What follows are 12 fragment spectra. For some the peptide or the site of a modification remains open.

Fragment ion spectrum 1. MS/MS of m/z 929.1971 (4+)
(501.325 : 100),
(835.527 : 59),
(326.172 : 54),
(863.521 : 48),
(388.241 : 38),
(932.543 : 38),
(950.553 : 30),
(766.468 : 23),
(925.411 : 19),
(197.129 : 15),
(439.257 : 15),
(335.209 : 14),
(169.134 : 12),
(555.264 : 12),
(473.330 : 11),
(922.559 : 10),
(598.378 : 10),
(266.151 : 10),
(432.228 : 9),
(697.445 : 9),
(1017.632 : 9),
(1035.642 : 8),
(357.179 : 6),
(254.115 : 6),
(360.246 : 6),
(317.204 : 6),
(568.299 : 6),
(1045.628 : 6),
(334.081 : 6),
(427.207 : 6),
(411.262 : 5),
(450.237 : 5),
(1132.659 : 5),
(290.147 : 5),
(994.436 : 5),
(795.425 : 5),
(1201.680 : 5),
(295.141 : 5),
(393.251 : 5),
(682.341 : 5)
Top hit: (+229.16)-SALPVS(+79.97)PSISSAPVPVEIENLPQS(+79.97)PGTDQHDR [75%]
Ion assignments: 501.33 (b3), 326.17 (internal PVE), 863.52 (b7-H3PO4), 388.24 (b2), 950.55 (b8-H3PO4), 766.47 (b6-H3PO4), 925.41 (y8), 197.13 (internal PV), 439.26 (internal PVEI), 169.13 (internal PV-CO), 555.26 (y4), 473.33 (a3), 598.38 (b4), 697.45 (b5), 357.18 (internal IEN), 360.25 (a2), 317.20 (b1), 568.30 (internal PVEIE), 427.21 (y3), 290.15 (y2), 994.44 (y9-H3PO4), 393.25 (internal PVPV), 682.34 (internal PVEIEN)

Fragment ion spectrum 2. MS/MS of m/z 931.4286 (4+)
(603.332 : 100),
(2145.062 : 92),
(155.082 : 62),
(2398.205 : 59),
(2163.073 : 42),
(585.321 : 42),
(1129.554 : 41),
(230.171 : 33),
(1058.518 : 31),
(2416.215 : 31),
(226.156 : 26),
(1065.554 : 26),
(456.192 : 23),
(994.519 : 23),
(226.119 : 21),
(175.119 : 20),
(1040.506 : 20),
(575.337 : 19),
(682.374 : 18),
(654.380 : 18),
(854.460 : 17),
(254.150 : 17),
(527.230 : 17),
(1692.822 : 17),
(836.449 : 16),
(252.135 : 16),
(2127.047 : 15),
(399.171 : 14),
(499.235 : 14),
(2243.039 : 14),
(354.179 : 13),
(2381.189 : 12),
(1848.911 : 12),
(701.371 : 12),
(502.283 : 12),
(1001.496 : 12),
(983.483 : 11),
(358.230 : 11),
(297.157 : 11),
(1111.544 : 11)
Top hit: (+229.16)-QSGTPPGM(+15.99)GAPGVPGAAGVGGAGGREPS(+79.97)TAS(+79.97)GGGQLNR [45%] / (+229.16)-QSGTPPGM(+15.99)GAPGVPGAAGVGGAGGREPST(+79.97)AS(+79.97)GGGQLNR [30%] / (+229.16)-QSGTPPGM(+15.99)GAPGVPGAAGVGGAGGREPS(+79.97)T(+79.97)ASGGGQLNR [15%]
Too few site-determining ions to place the modification firmly.
Species: Homo sapiens
Ion assignments (best match): 603.33 (b4), 585.32 (b4-H2O), 1129.55 (b10), 230.17 (tag ion), 1058.52 (b9), 1065.55 (b10-CH4SO), 456.19 (internal PPGM(+15.99)G), 994.52 (b9-CH4SO), 226.12 (internal GAP), 175.12 (y1), 1040.51 (b9-H2O), 575.34 (a4), 682.37 (b5-H2O), 854.46 (b7), 254.15 (internal PGV), 527.23 (internal PPGM(+15.99)GA), 836.45 (b7-H2O), 252.14 (internal PPG), 399.17 (internal PPGM(+15.99)), 2243.04 (y25-H3PO4), 354.18 (internal PGAAG), 701.37 (y7), 502.28 (b3), 1001.50 (b8), 983.48 (b8-H2O), 358.23 (b1), 297.16 (internal PGAA), 1111.54 (b10-H2O)

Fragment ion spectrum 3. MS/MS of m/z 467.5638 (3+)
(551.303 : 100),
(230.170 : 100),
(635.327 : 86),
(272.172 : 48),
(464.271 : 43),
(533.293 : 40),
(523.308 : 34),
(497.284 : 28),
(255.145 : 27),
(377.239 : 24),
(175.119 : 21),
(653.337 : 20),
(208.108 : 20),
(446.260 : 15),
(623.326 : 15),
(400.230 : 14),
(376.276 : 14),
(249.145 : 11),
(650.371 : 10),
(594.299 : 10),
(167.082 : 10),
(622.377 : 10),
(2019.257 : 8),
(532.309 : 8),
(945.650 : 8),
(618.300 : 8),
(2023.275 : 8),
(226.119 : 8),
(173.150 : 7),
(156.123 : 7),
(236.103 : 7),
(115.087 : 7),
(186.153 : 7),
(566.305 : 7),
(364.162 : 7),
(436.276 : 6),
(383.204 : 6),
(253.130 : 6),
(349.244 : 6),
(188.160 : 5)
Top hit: (+229.16)-FSSVSS(+79.97)PQPR [95%] / (+229.16)-FSSVS(+79.97)SPQPR [5%]
Too few site-determining ions to place the modification firmly.
Monoisotopic mass: 1399.6700 Da
Cleavages seen: 8 of 9
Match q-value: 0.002
Species: Homo sapiens
Ion assignments (best match): 551.30 (b3), 230.17 (tag ion), 272.17 (y2), 464.27 (b2), 533.29 (b3-H2O), 523.31 (a3), 497.28 (y4), 255.15 (y2-NH3), 377.24 (b1), 175.12 (y1), 653.34 (y6-H3PO4), 446.26 (b2-H2O), 400.23 (y3), 249.15 (y4^2), 650.37 (b4), 622.38 (a4), 226.12 (internal PQ), 566.31 (y5-H3PO4), 436.28 (a2), 383.20 (y3-NH3), 349.24 (a1)

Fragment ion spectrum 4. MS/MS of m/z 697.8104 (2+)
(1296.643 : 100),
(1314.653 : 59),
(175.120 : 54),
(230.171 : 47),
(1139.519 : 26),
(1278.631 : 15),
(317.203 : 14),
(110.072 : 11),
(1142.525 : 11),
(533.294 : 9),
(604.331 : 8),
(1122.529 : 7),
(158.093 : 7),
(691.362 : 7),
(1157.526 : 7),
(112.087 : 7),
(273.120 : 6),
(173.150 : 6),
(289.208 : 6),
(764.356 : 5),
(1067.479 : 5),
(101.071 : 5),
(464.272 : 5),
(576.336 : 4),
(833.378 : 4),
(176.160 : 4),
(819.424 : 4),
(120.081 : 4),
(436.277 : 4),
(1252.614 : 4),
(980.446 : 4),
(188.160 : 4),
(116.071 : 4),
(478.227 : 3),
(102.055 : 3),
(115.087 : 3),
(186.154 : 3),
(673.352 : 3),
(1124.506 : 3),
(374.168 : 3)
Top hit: (+229.16)-SFS(+79.97)ASQSTDR [98%]
Monoisotopic mass: 1393.6078 Da
Cleavages seen: 5 of 9
Species: Homo sapiens
Ion assignments: 175.12 (y1), 230.17 (tag ion), 317.20 (b1), 533.29 (b3-H3PO4), 604.33 (b4-H3PO4), 1122.53 (b9-H3PO4), 158.09 (y1-NH3), 691.36 (b5-H3PO4), 112.09 (Imm-R-NH3), 273.12 (y2-NH3), 289.21 (a1), 764.36 (y7), 101.07 (Imm-Q), 464.27 (b2), 833.38 (y8-H3PO4), 819.42 (b6-H3PO4), 120.08 (Imm-F), 436.28 (a2), 980.45 (y9-H3PO4), 478.23 (y4), 374.17 (y3-NH3)

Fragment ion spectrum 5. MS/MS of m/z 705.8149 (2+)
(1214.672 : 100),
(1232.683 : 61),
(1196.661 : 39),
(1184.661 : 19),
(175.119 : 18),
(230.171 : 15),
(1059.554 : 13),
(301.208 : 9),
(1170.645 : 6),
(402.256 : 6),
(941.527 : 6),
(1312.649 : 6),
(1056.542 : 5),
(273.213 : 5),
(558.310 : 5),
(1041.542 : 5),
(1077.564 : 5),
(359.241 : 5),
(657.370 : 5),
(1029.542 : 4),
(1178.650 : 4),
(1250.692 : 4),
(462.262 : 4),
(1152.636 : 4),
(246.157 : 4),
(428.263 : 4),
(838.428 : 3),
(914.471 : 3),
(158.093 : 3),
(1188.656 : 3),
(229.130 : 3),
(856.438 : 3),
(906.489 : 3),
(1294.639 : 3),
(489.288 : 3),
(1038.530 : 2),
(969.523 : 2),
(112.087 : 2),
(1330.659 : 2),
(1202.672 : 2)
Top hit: (+229.16)-ATSS(+79.97)TQS(+79.97)LAR [90%] / (+229.16)-ATSS(+79.97)T(+79.97)QSLAR [5%]
Too few site-determining ions to place the modification firmly.
Monoisotopic mass: 1409.6156 Da
Cleavages seen: 6 of 9
Species: Homo sapiens
Ion assignments (best match): 175.12 (y1), 230.17 (tag ion), 301.21 (b1), 402.26 (b2), 273.21 (a1), 558.31 (b4-H3PO4), 359.24 (y3), 657.37 (y6-H3PO4), 246.16 (y2), 428.26 (y4-H3PO4), 158.09 (y1-NH3), 229.13 (y2-NH3), 489.29 (b3), 112.09 (Imm-R-NH3)

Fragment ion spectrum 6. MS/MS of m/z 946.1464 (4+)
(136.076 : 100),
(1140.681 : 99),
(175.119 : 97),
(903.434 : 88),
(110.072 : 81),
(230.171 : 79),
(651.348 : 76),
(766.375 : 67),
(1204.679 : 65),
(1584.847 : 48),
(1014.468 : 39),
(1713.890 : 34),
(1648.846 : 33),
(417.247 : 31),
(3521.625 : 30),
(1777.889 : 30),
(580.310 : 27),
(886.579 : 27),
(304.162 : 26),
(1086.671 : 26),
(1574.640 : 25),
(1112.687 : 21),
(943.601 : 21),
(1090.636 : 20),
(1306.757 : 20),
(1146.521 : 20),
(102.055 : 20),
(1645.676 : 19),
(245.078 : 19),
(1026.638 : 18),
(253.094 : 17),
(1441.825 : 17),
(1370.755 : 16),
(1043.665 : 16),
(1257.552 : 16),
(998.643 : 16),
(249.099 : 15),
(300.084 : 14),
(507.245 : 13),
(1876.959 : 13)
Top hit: (+229.16)-GLK(+229.16)EGM(+15.99)NPS(+79.97)YDEYADS(+79.97)DEDQHDAYLER [95%]
Monoisotopic mass: 3780.5582 Da
Cleavages seen: 12 of 26
Species: Homo sapiens
Ion assignments: 136.08 (Imm-Y), 1140.68 (b7-CH4SO), 175.12 (y1), 903.43 (y7), 110.07 (Imm-H), 230.17 (tag ion), 651.35 (y5), 766.38 (y6), 1204.68 (b7), 1014.47 (y8-NH3), 1648.85 (b11-H3PO4), 417.25 (y3), 1777.89 (b12-H3PO4), 580.31 (y4), 886.58 (b4), 304.16 (y2), 1574.64 (y13-H3PO4), 943.60 (b5), 1090.64 (b6), 1146.52 (y9), 102.06 (Imm-E), 1645.68 (y14-H3PO4), 245.08 (internal DE), 1026.64 (b6-CH4SO), 253.09 (internal HD), 1370.76 (b9-H3PO4), 1257.55 (y10-H2O), 507.25 (y8-H2O^2)

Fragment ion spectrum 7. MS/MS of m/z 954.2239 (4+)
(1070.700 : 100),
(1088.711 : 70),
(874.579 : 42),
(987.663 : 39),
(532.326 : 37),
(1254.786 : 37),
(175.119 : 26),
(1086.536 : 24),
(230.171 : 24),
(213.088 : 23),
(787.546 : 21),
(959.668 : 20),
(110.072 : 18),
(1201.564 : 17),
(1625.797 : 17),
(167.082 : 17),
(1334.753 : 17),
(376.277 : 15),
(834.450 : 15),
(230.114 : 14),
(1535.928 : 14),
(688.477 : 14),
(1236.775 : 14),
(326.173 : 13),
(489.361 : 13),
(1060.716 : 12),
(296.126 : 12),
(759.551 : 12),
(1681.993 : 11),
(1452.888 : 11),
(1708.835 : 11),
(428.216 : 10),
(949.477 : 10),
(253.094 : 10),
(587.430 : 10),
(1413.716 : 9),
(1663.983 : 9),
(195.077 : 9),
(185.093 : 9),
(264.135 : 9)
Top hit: (+229.16)-K(+229.16)TVSLTPS(+79.97)PTTQVET(+79.97)PDLVDHDNTSPLFR [90%]
Monoisotopic mass: 3812.8681 Da
Cleavages seen: 14 of 28
Species: Homo sapiens
Ion assignments: 1070.70 (b6-H2O), 1088.71 (b6), 874.58 (b4), 987.66 (b5), 532.33 (y4), 1254.79 (b8-H3PO4), 175.12 (y1), 1086.54 (y9), 230.17 (tag ion), 213.09 (internal PD), 787.55 (b3), 959.67 (a5), 110.07 (Imm-H), 1201.56 (y10), 1625.80 (y14), 167.08 (internal SP-H2O), 1334.75 (b8-H2O), 834.45 (y7), 230.11 (internal TQ), 688.48 (b2), 326.17 (internal PDL), 1060.72 (a6), 759.55 (a3), 1681.99 (b12-H3PO4), 1452.89 (b10-H3PO4), 1708.84 (y15-H3PO4), 428.22 (internal PTTQ), 949.48 (y8), 253.09 (internal DH), 587.43 (b1), 1413.72 (y12), 185.09 (internal SP)

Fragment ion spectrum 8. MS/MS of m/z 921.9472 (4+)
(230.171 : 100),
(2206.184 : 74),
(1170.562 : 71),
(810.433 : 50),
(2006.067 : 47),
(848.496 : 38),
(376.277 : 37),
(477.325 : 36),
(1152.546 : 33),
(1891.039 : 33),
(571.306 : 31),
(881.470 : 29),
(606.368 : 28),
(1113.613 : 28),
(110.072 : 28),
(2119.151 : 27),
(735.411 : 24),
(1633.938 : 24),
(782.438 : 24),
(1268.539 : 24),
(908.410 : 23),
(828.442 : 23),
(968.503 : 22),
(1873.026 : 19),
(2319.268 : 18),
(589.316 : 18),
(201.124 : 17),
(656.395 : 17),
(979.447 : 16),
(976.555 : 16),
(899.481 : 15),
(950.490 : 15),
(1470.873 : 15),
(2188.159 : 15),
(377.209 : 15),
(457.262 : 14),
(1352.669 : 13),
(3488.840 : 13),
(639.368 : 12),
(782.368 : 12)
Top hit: (+229.16)-TGS(+79.97)NISGASS(+79.97)DISLDEQYK(+229.16)HQLEETK(+229.16) [25%] / (+229.16)-T(+79.97)GSNISGASS(+79.97)DISLDEQYK(+229.16)HQLEETK(+229.16) [20%] / (+229.16)-TGS(+79.97)NISGAS(+79.97)SDISLDEQYK(+229.16)HQLEETK(+229.16) [15%] / (+229.16)-T(+79.97)GSNISGAS(+79.97)SDISLDEQYK(+229.16)HQLEETK(+229.16) [15%]
Too few site-determining ions to place the modification firmly.
Ion assignments (best match): 230.17 (tag ion), 2206.18 (y14), 2006.07 (y12), 848.50 (y5), 376.28 (y1), 477.33 (y2), 1891.04 (y11), 571.31 (b4-H3PO4), 606.37 (y3), 1113.61 (y7), 110.07 (Imm-H), 2119.15 (y13), 735.41 (y4), 1633.94 (y9), 1268.54 (b11-H3PO4), 908.41 (b7-H2O), 828.44 (b7-H3PO4), 1873.03 (y11-H2O), 2319.27 (y15), 201.12 (internal IS), 979.45 (b8-H2O), 976.56 (y6), 899.48 (b8-H3PO4), 1470.87 (y8), 2188.16 (y14-H2O), 457.26 (b3-H3PO4), 782.37 (b5)

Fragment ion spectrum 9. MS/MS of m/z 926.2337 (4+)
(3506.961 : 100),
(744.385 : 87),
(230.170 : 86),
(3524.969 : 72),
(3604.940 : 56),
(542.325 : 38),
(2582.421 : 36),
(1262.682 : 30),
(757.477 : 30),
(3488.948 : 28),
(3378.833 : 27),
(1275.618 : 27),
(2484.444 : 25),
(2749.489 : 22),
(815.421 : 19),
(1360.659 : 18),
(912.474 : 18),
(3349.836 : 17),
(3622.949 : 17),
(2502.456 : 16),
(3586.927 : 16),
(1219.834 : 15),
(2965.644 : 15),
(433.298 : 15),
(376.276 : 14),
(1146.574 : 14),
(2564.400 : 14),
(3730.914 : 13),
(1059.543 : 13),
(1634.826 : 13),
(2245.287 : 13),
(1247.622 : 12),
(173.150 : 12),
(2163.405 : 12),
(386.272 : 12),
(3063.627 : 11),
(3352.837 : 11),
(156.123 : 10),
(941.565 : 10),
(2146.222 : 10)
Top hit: (+229.16)-RSS(+79.97)PSARPPDVPGQQPQAAK(+229.16)S(+79.97)PSPVQGK(+229.16) [70%] / (+229.16)-RS(+79.97)SPSARPPDVPGQQPQAAK(+229.16)S(+79.97)PSPVQGK(+229.16) [10%]
Too few site-determining ions to place the modification firmly.
Ion assignments (best match): 230.17 (tag ion), 542.33 (b3-H3PO4), 1262.68 (b10-H3PO4), 757.48 (y5), 1360.66 (b10), 433.30 (y2), 376.28 (y1), 386.27 (b1), 941.57 (y7)

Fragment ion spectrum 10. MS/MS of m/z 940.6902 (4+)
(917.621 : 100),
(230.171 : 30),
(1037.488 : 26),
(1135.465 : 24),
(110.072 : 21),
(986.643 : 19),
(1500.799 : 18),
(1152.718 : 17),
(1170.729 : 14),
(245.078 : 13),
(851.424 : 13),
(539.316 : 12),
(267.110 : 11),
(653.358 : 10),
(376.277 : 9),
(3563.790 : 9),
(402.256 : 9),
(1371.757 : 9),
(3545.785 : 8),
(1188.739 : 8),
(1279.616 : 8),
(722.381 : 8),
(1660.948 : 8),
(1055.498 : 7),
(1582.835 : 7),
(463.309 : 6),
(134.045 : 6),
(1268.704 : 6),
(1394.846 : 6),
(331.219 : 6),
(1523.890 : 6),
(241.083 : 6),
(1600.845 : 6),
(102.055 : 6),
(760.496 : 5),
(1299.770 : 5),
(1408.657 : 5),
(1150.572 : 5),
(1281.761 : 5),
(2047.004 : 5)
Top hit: (+229.16)-TAHNS(+79.97)EADLEESFNEHELEPSS(+79.97)PK(+229.16)SK(+229.16) [95%]
Monoisotopic mass: 3758.7322 Da
Cleavages seen: 9 of 25
Species: Homo sapiens
Ion assignments: 917.62 (y4), 230.17 (tag ion), 1037.49 (b8-H3PO4), 1135.47 (b8), 110.07 (Imm-H), 986.64 (y5-H3PO4), 1170.73 (y7-H3PO4), 851.42 (b6-H3PO4), 539.32 (b3), 267.11 (internal EH), 653.36 (b4), 376.28 (y1), 402.26 (b2), 1279.62 (b10-H3PO4), 722.38 (b5-H3PO4), 463.31 (y2), 1268.70 (y7), 331.22 (b1), 102.06 (Imm-E), 1299.77 (y8-H3PO4), 1408.66 (b11-H3PO4), 1150.57 (b9-H3PO4)

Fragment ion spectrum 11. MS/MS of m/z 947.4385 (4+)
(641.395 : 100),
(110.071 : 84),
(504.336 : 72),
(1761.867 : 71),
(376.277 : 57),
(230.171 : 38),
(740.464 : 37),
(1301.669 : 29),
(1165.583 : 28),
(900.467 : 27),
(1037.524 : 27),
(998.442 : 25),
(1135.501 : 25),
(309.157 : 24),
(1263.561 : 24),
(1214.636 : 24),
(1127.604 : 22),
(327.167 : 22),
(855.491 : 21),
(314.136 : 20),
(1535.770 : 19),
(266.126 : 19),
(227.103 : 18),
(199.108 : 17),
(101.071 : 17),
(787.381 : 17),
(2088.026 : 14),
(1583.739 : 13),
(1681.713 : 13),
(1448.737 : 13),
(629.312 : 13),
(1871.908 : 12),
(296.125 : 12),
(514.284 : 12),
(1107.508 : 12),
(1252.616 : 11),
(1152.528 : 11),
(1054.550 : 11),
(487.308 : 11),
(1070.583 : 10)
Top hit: (+229.16)-TNS(+79.97)DSALHQSTM(+15.99)TPTQPESFSSGSQDVHQK(+229.16) [40%] / (+229.16)-T(+79.97)NSDSALHQSTM(+15.99)TPTQPESFSSGSQDVHQK(+229.16) [40%] / (+229.16)-TNSDS(+79.97)ALHQSTM(+15.99)TPTQPESFSSGSQDVHQK(+229.16) [15%]
Too few site-determining ions to place the modification firmly.
Species: Homo sapiens
Ion assignments (best match): 641.40 (y3), 110.07 (Imm-H), 504.34 (y2), 1761.87 (y14), 376.28 (y1), 230.17 (tag ion), 740.46 (y4), 1301.67 (y10), 1165.58 (b9-H3PO4), 900.47 (b7-H3PO4), 1037.52 (b8-H3PO4), 998.44 (b7), 1135.50 (b8), 309.16 (internal PTQ-H2O), 1263.56 (b9), 1214.64 (y9), 1127.60 (y8), 327.17 (internal PTQ), 855.49 (y5), 314.14 (internal PES), 1535.77 (y12), 266.13 (internal HQ), 227.10 (internal PE), 199.11 (internal TP), 101.07 (Imm-Q), 787.38 (b6-H3PO4), 2088.03 (y17), 1681.71 (b13-H2O), 1448.74 (y11), 629.31 (b4-H3PO4), 1871.91 (y15-H2O), 296.13 (internal PES-H2O), 514.28 (b3-H3PO4), 1107.51 (a8), 1252.62 (b10-H3PO4), 487.31 (y2-NH3), 1070.58 (y7)

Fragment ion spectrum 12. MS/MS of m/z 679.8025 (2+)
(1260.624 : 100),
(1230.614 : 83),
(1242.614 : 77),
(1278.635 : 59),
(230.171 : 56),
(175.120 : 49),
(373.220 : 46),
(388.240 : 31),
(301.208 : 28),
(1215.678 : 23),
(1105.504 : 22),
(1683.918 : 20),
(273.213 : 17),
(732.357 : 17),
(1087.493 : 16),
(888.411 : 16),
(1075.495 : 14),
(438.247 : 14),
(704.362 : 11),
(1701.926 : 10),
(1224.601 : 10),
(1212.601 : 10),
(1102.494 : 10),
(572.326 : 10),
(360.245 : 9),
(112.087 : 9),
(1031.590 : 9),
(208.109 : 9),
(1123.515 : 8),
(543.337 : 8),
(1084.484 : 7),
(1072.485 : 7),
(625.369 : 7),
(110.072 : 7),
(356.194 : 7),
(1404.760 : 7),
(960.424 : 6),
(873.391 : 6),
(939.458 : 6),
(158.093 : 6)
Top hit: (+229.16)-ASPSC(+57.02)SS(+79.97)PTR [90%] / (+229.16)-ASPSC(+57.02)S(+79.97)SPTR [5%]
Too few site-determining ions to place the modification firmly.
Monoisotopic mass: 1357.5900 Da
Cleavages seen: 6 of 9
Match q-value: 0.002
Species: Homo sapiens
Ion assignments (best match): 230.17 (tag ion), 175.12 (y1), 373.22 (y3), 388.24 (b2), 301.21 (b1), 273.21 (a1), 732.36 (b5), 888.41 (b7-H3PO4), 704.36 (a5), 572.33 (b4), 360.25 (a2), 112.09 (Imm-R-NH3), 356.19 (y3-NH3), 960.42 (y9-H3PO4), 873.39 (y8-H3PO4), 158.09 (y1-NH3)

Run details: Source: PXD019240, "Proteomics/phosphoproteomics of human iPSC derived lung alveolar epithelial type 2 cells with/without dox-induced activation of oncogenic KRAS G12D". The specimen is from Homo sapiens. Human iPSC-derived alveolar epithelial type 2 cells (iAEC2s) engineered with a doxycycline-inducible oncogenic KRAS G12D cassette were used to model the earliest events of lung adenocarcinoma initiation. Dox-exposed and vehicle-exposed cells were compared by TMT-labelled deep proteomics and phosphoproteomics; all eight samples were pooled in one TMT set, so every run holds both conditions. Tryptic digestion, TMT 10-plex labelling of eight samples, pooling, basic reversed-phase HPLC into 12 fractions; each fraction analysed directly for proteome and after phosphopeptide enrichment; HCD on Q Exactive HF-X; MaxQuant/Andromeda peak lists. Proteolytic enzyme: trypsin. Spectra from Q Exactive HF-X. Fragments with a clear isotope pattern were recalculated as singly charged ions.